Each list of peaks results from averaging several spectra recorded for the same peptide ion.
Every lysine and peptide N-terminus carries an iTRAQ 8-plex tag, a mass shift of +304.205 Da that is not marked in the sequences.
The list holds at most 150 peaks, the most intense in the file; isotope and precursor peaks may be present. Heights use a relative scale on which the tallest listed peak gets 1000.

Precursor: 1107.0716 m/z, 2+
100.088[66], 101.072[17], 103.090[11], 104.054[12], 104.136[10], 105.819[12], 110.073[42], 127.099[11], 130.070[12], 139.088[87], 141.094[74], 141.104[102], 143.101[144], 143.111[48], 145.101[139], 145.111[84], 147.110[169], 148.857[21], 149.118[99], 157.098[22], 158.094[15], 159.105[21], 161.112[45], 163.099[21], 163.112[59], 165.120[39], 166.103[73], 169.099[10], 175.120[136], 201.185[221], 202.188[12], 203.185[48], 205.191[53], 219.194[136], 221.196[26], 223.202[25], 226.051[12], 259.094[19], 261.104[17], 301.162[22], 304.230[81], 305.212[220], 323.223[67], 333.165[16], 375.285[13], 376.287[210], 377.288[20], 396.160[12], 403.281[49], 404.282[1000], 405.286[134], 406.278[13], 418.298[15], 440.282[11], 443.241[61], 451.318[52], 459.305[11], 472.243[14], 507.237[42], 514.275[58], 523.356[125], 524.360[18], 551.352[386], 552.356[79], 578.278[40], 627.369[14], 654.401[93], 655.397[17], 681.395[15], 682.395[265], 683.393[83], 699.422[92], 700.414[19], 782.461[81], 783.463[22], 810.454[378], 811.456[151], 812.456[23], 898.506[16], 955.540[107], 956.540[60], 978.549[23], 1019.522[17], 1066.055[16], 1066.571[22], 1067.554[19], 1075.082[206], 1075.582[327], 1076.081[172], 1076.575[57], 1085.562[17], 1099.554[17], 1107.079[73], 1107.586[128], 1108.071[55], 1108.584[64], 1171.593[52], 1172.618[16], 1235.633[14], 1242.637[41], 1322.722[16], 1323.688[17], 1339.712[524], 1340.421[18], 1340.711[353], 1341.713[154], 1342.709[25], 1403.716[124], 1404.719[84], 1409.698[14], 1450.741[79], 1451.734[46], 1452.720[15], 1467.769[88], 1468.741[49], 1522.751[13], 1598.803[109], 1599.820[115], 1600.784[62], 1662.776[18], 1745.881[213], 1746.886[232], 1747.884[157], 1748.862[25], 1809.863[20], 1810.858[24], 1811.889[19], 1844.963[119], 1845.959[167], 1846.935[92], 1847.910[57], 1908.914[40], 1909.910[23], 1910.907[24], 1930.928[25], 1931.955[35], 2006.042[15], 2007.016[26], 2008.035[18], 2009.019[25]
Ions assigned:
101.072,imm(Q)
104.054,imm(M)
158.094,y1-NH3
175.120,y1
305.212,intact tag
376.287,a1
377.288,a1 isotope
404.282,b1
405.286,b1 isotope
443.241,y5-CH4SO
507.237,y5
514.275,y6-CH4SO
523.356,a2
524.360,a2 isotope
551.352,b2
552.356,b2 isotope
578.278,y6
627.369,y7-CH4SO
654.401,a3
655.397,a3 isotope
682.395,b3
683.393,b3 isotope
782.461,a4
783.463,a4 isotope
810.454,b4
811.456,b4 isotope
812.456,b4 2nd isotope
898.506,y10-CH4SO
955.540,y11-CH4SO
956.540,y11-CH4SO isotope
978.549,b6
1019.522,y11
1075.082,parent-CH4SO++
1075.582,parent-CH4SO++ isotope
1076.081,parent-CH4SO++ 2nd isotope
1076.575,parent-CH4SO++ 3rd isotope
1107.079,parent++
1107.586,parent++ isotope
1108.071,parent++ 2nd isotope
1108.584,parent++ 3rd isotope
1235.633,y13
1242.637,y14-CH4SO
1339.712,y15-CH4SO
1340.711,y15-CH4SO isotope
1341.713,y15-CH4SO 2nd isotope
1342.709,y15-CH4SO 3rd isotope
1403.716,y15
1404.719,y15 isotope
1409.698,b11
1467.769,y16-CH4SO
1522.751,b12
1598.803,y17-CH4SO
1599.820,y17-CH4SO isotope
1662.776,y17
1745.881,b15-H2O
1746.886,b15-H2O isotope
1747.884,b15-H2O 2nd isotope
1748.862,b15-H2O 3rd isotope
1809.863,y18
1810.858,y18 isotope
1811.889,y18 2nd isotope
Candidate sequences:
1) VFMQPASEGTGIIAGGAM(ox)R: very high
Modified residues: oxidation on M18 | Matched intensity: 67% | Organism: Escherichia coli | Stretches of unproven order: P5-A6, S7-E8, G9-G11, G15-M18

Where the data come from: This sample is of Escherichia coli origin. How were the ions fragmented? By HCD.